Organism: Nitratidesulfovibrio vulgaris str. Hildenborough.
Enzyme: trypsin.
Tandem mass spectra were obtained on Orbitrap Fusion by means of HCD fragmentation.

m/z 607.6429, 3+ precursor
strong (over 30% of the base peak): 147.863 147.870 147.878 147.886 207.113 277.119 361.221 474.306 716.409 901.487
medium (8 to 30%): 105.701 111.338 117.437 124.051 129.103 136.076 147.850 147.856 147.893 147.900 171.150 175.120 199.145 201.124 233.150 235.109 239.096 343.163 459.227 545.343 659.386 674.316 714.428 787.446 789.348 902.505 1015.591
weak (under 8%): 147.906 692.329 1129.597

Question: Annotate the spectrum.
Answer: y(1) +R 175.120, y(3) +VS 361.221, y(4) +L 474.306, y(5) +A 545.343, y(6) +N 659.386, y(7) +G 716.409, y(8) +A 787.446, y(9) +N 901.487, y(11) +DI 1129.597, b(2) +AY 235.109, b(7) 692.329, b(7)-H2O 674.316, b(8)-H2O 789.348, a(2) 207.113, int. DIN 343.163, Y immonium 136.076

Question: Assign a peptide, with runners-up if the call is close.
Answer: AYTEAGVDINAGNALVSR
Probability correct: 99%

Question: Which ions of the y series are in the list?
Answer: y1, y3, y4, y5, y6, y7, y8, y9 and y11.